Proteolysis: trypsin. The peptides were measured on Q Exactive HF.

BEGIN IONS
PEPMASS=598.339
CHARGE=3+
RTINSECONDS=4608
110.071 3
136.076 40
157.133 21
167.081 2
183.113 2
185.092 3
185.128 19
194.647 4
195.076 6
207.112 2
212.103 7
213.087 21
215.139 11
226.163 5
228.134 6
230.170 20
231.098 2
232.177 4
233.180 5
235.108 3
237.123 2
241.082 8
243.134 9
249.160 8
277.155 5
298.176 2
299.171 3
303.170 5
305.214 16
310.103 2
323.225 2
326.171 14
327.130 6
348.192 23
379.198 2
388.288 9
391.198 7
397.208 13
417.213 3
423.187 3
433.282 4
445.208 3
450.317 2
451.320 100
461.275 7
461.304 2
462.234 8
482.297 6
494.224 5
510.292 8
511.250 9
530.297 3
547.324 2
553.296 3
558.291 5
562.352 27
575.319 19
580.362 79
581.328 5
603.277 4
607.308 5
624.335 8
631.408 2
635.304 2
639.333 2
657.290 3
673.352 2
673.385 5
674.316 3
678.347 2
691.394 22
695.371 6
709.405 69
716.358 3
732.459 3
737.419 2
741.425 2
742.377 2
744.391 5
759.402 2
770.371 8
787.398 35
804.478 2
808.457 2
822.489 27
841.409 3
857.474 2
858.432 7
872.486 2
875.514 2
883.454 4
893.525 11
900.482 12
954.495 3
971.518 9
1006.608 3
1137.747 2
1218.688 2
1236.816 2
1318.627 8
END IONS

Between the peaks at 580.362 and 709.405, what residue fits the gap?
The match is glutamate (E): gap 129.043, residue mass 129.043.

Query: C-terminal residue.
Lysine, i.e. K.

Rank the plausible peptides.
LAYINPDLALEEK(+304.21)
Match confidence: secure
Alternative assignments: n/a

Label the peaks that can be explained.
y1 (451.320), y2 (580.362), y3 (709.405), Y immonium (136.076), b7 (787.398), y2-H2O (562.352), y4 (822.489), b3 (348.192), y3-H2O (691.394), a2 (157.133), PD internal (213.087), b2 (185.128), b5 (575.319), whole tag (305.214), PDL internal (326.171), PDLA internal (397.208), b8 (900.482), y5 (893.525), LE-CO internal (215.139), LE internal (243.134), b9 (971.518), YI-CO internal (249.160), b7-NH3 (770.371), PDLAL internal (510.292), AYIN internal (462.234), YIN internal (391.198), b4 (461.275), NP internal (212.103), IN internal (228.134), NPD internal (327.130), y1++ (226.163), b5-NH3 (558.291), YI internal (277.155), a4 (433.282), b8-NH3 (883.454), b9-NH3 (954.495), y6 (1006.608), PD-CO internal (185.092), AY internal (235.108), AY-CO internal (207.112), y4-H2O (804.478), y8 (1218.688), y5-H2O (875.514), a5 (547.324), PDLALE internal (639.333), a7 (759.402), a8 (872.486)

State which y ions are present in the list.
y1, y2, y3, y4, y5, y6 and y8.

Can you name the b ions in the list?
b2, b3, b4, b5, b7, b8 and b9.